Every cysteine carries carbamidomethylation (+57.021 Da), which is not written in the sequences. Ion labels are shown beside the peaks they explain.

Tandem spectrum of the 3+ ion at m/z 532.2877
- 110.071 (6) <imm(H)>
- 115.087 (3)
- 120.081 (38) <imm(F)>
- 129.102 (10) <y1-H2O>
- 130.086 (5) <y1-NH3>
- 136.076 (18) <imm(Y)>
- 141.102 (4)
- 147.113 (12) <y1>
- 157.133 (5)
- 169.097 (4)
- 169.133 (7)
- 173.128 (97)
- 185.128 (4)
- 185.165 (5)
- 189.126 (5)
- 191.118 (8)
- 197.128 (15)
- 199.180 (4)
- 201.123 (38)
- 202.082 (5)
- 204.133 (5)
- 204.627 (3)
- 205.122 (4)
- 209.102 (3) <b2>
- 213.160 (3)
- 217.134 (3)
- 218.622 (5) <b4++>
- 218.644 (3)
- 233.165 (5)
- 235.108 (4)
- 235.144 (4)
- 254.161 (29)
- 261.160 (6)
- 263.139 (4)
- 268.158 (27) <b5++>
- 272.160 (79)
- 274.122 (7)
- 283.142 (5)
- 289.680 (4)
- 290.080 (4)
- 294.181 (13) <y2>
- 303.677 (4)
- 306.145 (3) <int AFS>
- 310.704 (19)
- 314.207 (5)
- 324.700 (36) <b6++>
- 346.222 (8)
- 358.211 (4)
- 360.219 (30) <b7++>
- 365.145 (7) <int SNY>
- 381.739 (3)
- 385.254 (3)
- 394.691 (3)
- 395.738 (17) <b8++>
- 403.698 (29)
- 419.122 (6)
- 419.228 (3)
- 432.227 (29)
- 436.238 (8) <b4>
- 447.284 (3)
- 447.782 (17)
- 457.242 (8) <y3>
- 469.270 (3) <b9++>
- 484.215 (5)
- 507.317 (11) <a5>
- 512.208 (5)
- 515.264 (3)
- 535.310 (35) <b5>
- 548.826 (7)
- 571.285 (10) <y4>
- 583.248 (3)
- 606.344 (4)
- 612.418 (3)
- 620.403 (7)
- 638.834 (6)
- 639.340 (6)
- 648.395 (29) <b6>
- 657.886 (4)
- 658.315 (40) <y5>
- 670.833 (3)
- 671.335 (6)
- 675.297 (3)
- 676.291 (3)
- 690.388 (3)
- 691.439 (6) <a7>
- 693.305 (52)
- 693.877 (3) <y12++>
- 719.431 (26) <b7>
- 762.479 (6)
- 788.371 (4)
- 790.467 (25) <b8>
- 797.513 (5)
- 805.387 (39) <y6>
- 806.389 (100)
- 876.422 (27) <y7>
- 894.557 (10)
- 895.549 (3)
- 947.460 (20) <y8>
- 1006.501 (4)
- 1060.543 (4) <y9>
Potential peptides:
1) AHRAVLAAFSNYFK [confident]
Monoisotopic mass: 1593.8416 Da | Share of listed intensity explained: 40% | Neutral mass: 1593.841 Da

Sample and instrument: Experimental condition: run type: standard. Fragment ions were generated by HCD. Origin: chemical peptide synthesis.